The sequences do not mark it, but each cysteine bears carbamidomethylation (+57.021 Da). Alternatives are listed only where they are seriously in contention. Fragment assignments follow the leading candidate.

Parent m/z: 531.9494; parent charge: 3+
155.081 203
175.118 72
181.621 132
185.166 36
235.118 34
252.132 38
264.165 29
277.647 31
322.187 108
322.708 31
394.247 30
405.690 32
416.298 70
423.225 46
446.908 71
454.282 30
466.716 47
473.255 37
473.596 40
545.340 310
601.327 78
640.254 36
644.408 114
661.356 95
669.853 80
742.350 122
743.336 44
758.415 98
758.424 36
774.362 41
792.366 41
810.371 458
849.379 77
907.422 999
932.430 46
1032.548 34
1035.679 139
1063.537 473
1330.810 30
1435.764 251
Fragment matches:
* 175.118 = y(1)
* 264.165 = y(4)-H2O 2+
* 322.708 = y(5) 2+
* 416.298 = y(3)
* 446.908 = y(12) 3+
* 466.716 = b(10)-H2O 2+
* 545.340 = y(4)
* 601.327 = y(11) 2+
* 644.408 = y(5)
* 669.853 = y(12) 2+
* 849.379 = b(9)
* 932.430 = b(10)-H2O
* 1435.764 = y(13)
Top candidate: ASPHAVDGNTVELKR [99%]
Modified residues: none; Monoisotopic mass: 1592.8271 Da; Precursor error: -0.4 ppm; Explained intensity: 27%; Bonds covered: 8 of 14

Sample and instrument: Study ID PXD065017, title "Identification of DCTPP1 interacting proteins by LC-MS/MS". The sample was obtained from Homo sapiens. Sample conditions: strain: HTR-8/SVneo; material: cell lysate; treatment: anti-HA immunoprecipitation; extract: anti-HA immunoprecipitate, in-gel tryptic digest. Digested with trypsin. Recorded on Orbitrap Eclipse. These are deconvoluted peaks, so an ion of higher charge, the precursor included, can appear at its 1+ m/z.